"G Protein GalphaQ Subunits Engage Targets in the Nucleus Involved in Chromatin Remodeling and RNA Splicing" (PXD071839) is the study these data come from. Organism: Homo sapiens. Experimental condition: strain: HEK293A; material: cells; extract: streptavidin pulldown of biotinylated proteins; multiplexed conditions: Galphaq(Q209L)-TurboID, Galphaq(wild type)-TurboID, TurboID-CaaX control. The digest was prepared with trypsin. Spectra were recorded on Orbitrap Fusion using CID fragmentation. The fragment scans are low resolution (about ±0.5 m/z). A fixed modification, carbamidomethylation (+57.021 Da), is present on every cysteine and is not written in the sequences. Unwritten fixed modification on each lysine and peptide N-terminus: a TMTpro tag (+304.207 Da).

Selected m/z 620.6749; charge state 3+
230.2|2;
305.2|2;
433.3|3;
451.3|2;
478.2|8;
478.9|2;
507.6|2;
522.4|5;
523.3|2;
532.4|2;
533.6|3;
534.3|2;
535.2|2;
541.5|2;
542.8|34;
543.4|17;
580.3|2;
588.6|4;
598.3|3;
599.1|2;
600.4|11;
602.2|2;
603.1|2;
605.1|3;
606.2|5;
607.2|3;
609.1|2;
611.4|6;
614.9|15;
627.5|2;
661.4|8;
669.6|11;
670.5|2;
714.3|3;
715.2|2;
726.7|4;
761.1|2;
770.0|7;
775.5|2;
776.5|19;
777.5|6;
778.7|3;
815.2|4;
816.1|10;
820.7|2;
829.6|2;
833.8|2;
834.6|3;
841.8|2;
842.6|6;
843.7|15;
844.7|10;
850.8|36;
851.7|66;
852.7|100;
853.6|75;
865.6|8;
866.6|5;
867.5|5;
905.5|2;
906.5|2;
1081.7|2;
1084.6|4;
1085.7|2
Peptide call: QVEDEKNSFR
P(correct): 99%
Mass error: -0.3 ppm; Matched intensity: 26%; Stretches of unproven order: none
Peak assignments: 478.2 [y5^2] | 1084.6 [y6] | 542.8 [y6^2] | 600.4 [y7^2] | 714.3 [y9^2] | 433.3 [b1] | 532.4 [b2] | 661.4 [b3] | 776.5 [b4] | 669.6 [b6^2] | 726.7 [b7^2] | 770.0 [b8^2] | 843.7 [b9^2] | 614.9 [p-18^3] | 777.5 [b4 13C] | 1085.7 [y6 13C]